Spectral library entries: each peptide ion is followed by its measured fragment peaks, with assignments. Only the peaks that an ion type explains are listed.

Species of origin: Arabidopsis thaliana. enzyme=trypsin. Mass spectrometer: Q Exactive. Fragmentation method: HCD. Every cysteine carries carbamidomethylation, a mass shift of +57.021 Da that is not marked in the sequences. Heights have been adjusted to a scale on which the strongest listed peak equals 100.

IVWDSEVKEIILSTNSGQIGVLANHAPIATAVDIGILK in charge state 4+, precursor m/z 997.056
430.303	25	y4
543.386	46	y5
658.411	32	y6
730.345	24	b6
757.481	15	y7
828.522	18	y8
829.403	30	b7
929.561	15	y9
937.052	48	y19++
993.600	20	y20++
1000.589	22	y10
1086.134	43	y22++
1086.540	76	b9
1129.649	55	y23++
1186.664	38	y24++
1199.624	77	b10
1210.738	100	y12
1237.185	18	y25++
1280.707	31	y26++
1312.710	58	b11
1418.862	18	y14
1425.796	26	b12
Match confidence: high

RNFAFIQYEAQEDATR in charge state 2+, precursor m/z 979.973
136.076	12	imm Y
157.108	10	y1-H2O
175.119	32	y1
259.140	8	y2-NH3
347.203	74	y3
462.227	22	y4
619.303	10	b5-NH3
636.327	7	b5
749.409	13	b6
790.369	25	y7
877.464	13	b7
970.954	10	prec-H2O++
971.456	100	prec-NH3++
1065.437	7	y9-NH3
1082.476	12	y9
1169.564	19	b9
1210.538	12	y10
1323.615	13	y11
1470.696	10	y12
1497.713	17	b12
1612.743	53	b13
1688.795	8	y14
1802.851	16	y15
Match confidence: high